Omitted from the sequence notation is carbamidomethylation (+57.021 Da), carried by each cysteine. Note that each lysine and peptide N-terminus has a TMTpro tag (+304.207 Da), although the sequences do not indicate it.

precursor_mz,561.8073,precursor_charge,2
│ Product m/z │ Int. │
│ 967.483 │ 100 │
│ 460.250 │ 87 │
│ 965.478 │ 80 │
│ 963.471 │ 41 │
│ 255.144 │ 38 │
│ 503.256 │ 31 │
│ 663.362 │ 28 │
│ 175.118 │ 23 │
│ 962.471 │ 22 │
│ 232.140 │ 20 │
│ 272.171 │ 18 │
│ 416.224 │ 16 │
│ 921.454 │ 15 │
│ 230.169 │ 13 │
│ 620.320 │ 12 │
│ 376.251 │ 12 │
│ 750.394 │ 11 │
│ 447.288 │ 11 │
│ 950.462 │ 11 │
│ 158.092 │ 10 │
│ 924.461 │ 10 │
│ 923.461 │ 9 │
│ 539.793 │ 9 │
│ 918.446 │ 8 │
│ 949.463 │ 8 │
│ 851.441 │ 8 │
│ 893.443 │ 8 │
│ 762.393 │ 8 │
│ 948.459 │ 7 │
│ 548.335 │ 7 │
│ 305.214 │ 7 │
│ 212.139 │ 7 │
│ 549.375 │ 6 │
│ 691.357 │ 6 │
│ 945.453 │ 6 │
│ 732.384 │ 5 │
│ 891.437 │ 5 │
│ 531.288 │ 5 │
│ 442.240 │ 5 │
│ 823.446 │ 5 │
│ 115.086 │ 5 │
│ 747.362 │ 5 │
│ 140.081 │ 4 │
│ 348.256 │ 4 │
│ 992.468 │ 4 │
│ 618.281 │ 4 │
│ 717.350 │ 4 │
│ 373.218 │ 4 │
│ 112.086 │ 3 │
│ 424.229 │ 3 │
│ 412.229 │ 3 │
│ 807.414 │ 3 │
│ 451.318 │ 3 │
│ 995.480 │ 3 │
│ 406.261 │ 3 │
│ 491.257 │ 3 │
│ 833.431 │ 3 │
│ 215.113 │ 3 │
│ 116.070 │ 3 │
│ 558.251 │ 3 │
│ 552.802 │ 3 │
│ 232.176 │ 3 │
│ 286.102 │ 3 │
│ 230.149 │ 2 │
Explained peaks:
imm R-NH3: 112.086
y1-NH3: 158.092
y1: 175.118
y2-NH3: 255.144
y2: 272.171
intact tag: 305.214
a1: 348.256
y3: 373.218
b1: 376.251
y4-H2O: 442.240
b2: 447.288
y4: 460.250
b3: 548.335
precursor-H2O^2: 552.802
y5-NH3: 558.251
b4: 663.362
b5-H2O: 732.384
y7: 747.362
b5: 750.394
a6: 823.446
b6-H2O: 833.431
b6: 851.441
Putative IDs:
  AATDSTPR [99%]
Modified residues: only the fixed ones; Calculated monoisotopic mass: 1121.6001 Da; Precursor mass error: -0.1 ppm; Matched intensity: 37%; Backbone bonds with an ion: 7 of 7; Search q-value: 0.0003; Protein's organism: Mus musculus; Measured neutral mass: 1121.600 Da

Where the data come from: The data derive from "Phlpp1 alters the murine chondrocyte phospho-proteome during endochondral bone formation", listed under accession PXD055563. The sample under study is from Mus musculus. Recorded for this sample: material: chondrocytes; extract: total protein (unenriched); fraction: 03. Enzymatic digestion was performed using trypsin. Mass spectrometer used: Orbitrap Fusion Lumos.